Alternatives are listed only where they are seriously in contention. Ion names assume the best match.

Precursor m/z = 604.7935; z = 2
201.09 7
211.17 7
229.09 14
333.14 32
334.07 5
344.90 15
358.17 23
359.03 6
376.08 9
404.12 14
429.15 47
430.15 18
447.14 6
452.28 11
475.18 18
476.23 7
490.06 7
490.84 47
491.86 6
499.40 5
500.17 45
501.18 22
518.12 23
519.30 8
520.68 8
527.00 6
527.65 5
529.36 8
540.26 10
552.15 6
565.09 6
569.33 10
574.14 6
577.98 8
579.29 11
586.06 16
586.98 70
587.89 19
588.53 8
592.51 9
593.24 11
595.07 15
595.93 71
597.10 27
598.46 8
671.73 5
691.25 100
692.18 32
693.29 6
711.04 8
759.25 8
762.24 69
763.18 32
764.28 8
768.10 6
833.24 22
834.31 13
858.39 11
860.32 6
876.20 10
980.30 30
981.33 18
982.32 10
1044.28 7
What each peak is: 201.09 = a2+; 211.17 = b2-H2O+; 229.09 = b2+; 333.14 = y3+; 358.17 = b3-H2O+; 359.03 = b3-H2O+ M+1; 376.08 = b3+; 404.12 = y4+; 429.15 = b4-H2O+; 430.15 = b4-H2O+ M+1; 447.14 = b4+; 475.18 = y5+; 476.23 = y5+ M+1; 490.06 = a5+; 490.84 = y10++; 500.17 = b5-H2O+; 518.12 = b5+; 519.30 = b5+ M+1; 540.26 = y11++; 595.93 = parent-H2O++; 691.25 = y7+; 692.18 = y7+ M+1; 762.24 = y8+; 763.18 = y8+ M+1; 833.24 = y9+; 834.31 = y9+ M+1; 858.39 = b9-H2O+; 876.20 = b9+; 980.30 = y10+; 981.33 = y10+ M+1; 1044.28 = b11-H2O+
Best match: EVFAASEAAGEK 99%
PTMs: none
Molecular formula: C52H81N13O20
Calculated mass: 1207.5721 Da
Precursor mass error: +0.3 ppm
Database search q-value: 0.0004
Precursor neutral mass: 1207.572 Da

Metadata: The proteins were cleaved with trypsin. MS/MS fragmentation: CID. Fragment tolerance: 0.5 m/z.